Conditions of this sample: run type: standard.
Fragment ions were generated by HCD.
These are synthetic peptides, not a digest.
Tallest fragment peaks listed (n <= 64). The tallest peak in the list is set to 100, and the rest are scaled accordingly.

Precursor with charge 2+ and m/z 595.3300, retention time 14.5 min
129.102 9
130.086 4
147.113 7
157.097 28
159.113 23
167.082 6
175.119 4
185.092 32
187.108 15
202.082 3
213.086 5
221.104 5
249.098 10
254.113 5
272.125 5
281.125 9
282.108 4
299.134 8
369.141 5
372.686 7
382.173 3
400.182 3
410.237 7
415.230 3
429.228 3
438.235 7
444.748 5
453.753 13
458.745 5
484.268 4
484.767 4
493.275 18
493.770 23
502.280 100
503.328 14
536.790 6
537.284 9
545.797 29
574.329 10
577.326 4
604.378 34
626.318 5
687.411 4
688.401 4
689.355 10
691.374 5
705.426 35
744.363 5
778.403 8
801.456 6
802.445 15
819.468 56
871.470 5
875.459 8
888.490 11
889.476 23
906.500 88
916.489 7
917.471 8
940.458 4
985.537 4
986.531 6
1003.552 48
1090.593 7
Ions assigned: 147.113: y1 +K | 503.328: y4 +SRL | 604.378: y5 +T | 705.426: y6 +T | 819.468: y7 +N | 410.237: y7^2 | 906.500: y8 +S | 453.753: y8^2 | 1003.552: y9 +P | 502.280: y9^2 | 1090.593: y10 +S | 545.797: y10^2 | 187.108: b2 +VS | 129.102: y1-18 | 130.086: y1-17 | 687.411: y6-18 | 688.401: y6-17 | 801.456: y7-18 | 802.445: y7-17 | 888.490: y8-18 | 889.476: y8-17 | 444.748: y8-18^2 | 985.537: y9-18 | 986.531: y9-17 | 493.275: y9-18^2 | 493.770: y9-17^2 | 536.790: y10-18^2 | 537.284: y10-17^2 | 159.113: a2 | 157.097: int(SP-28) | 167.082: int(SP-18) | 185.092: int(SP) | 202.082: int(SN) | 254.113: int(SPS-18) | 272.125: int(SPS) | 281.125: int(PSN-18) | 299.134: int(PSN) | 400.182: int(PSNT)
Candidates, best first: {"VSPSNTTSRLK": "99%"}
Elemental formula: C49H88N16O18
Calculated monoisotopic mass: 1188.6463 Da
Matched intensity: 83%
Bonds covered: 8 of 10
Observed mass: 1188.645 Da